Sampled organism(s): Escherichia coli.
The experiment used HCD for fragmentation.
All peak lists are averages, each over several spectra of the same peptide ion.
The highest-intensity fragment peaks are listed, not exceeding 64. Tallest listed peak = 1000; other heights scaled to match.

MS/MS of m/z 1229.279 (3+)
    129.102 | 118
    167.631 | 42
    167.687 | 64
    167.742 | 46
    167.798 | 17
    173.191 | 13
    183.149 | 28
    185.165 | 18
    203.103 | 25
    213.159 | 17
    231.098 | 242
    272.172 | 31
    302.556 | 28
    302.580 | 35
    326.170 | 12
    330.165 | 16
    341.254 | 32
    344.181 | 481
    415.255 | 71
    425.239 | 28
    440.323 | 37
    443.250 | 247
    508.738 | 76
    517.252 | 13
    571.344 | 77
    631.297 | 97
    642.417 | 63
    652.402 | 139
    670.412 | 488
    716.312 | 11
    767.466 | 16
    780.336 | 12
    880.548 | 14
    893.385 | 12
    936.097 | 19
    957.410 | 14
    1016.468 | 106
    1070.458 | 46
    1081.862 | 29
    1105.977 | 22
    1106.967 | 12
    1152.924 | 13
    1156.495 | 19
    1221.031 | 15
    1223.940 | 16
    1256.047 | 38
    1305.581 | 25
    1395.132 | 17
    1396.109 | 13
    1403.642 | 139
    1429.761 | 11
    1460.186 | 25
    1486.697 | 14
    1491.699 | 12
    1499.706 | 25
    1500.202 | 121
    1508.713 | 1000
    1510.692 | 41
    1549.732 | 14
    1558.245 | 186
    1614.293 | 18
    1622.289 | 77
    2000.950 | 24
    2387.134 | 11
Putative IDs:
* TELVKVPLPVVAQTAPEQPEENNADNRDNGGMPR	almost certain
Mods: none | Monoisotopic mass: 3684.8166 Da | Share of listed intensity explained: 86%
Fragment ions: internal LV-28 at 185.165, a2 at 203.103, internal LV at 213.159, b2 at 231.098, y2 at 272.172, b3-18 at 326.170, internal LVK at 341.254, b3 at 344.181, a4 at 415.255, b4-18 at 425.239, internal LVKV at 440.323, b4 at 443.250, y9^2+ at 508.738, y5 at 517.252, b5 at 571.344, y6 at 631.297, a6 at 642.417, b6-18 at 652.402, b6 at 670.412, b7 at 767.466, y14^2+ at 780.336, b8 at 880.548, y16^2+ at 893.385, y17^2+ at 957.410, y9 at 1016.468, y19^2+ at 1070.458, y20^2+ at 1105.977, y21^2+ at 1156.495, y23^2+ at 1256.047, y24^2+ at 1305.581, y26-17^2+ at 1395.132, y26^2+ at 1403.642, y27^2+ at 1460.186, y28-18^2+ at 1499.706, y28-17^2+ at 1500.202, y28^2+ at 1508.713, y29-17^2+ at 1549.732, y29^2+ at 1558.245, y30^2+ at 1622.289